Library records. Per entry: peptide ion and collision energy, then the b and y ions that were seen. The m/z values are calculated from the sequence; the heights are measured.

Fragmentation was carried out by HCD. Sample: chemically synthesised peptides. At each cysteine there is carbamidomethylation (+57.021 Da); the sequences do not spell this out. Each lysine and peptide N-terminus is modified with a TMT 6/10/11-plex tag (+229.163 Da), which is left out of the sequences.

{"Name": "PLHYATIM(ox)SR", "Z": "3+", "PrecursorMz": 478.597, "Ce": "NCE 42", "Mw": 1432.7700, "mz_array": [175.119, 262.151, 289.187, 327.223, 370.718, 406.237, 409.186, 440.307, 456.761, 522.270, 577.366, 623.318, 694.355], "intensity_array": [140, 60, 250, 50, 70, 40, 20, 999, 10, 20, 260, 30, 30], "ion": ["y1", "y2", "b3^2+", "b1", "b4^2+", "b5^2+", "y3", "b2", "b6^2+", "y4", "b3", "y5", "y6"]}

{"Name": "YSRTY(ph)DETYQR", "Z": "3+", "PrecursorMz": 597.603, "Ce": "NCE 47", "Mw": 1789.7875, "mz_array": [175.119, 303.178, 318.687, 369.211, 393.234, 466.241, 480.266, 490.726, 548.239, 567.289, 612.760, 696.331, 811.358, 1054.388], "intensity_array": [999, 160, 100, 60, 230, 200, 140, 70, 569, 210, 140, 180, 100, 40], "ion": ["y1", "y2", "b3^2+", "b4^2+", "b1", "y3", "b2", "b5^2+", "b6^2+", "y4", "b7^2+", "y5", "y6", "y7"]}

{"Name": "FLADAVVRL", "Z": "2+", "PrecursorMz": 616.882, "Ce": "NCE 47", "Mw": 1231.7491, "mz_array": [132.102, 288.203, 377.239, 387.271, 486.340, 490.323, 557.377, 561.360, 672.404, 676.387, 743.441, 747.424, 846.492, 856.525, 945.561], "intensity_array": [10, 80, 400, 40, 20, 220, 370, 160, 20, 999, 140, 480, 120, 50, 40], "ion": ["y1", "y2", "b1", "y3", "y4", "b2", "y5", "b3", "y6", "b4", "y7", "b5", "b6", "y8", "b7"]}